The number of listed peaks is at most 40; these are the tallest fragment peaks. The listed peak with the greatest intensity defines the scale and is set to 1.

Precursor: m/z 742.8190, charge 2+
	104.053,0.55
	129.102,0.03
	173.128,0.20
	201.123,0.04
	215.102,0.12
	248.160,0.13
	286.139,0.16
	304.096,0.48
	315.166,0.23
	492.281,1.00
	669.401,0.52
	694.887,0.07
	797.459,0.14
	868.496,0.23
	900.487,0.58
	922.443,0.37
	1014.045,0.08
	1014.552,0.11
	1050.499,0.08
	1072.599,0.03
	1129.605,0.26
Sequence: DGMMQGC(+57.02)NVPFTK
Probability: 90%
Modifications: carbamidomethylation on C7; Formula: C61H97N17O20S3; Calculated mass: 1483.6258 Da; Precursor mass error: -1.6 ppm; From protein: 1-(5-phosphoribosyl)-5-[(5-phosphoribosylamino)methylideneamino] imidazole-4-carboxamide isomerase (hisA, Q88R42); Residues: 172-184
Interpreted peaks: imm. M 104.053, y1-H2O 129.102, y2 248.160, b3 304.096, y4 492.281, y8 922.443, y9 1050.499
Probable second peptide in the scan: VDAAGGFAQPALAAAR, 2+, precursor 743.39. Ions: b2 215.102, b3 286.139, y7 669.401, y8 797.459, y9 868.496, y12 1129.605

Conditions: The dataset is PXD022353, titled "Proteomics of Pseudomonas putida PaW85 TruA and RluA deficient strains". The sample was obtained from Pseudomonas putida KT2440. The sample: strain: PaW85 (KT2440 isogenic); material: whole cells; genotype: rluA deletion; medium: M9 glucose + casamino acids; time: mid-log phase. Cleaved with trypsin. Instrument: LTQ Orbitrap XL.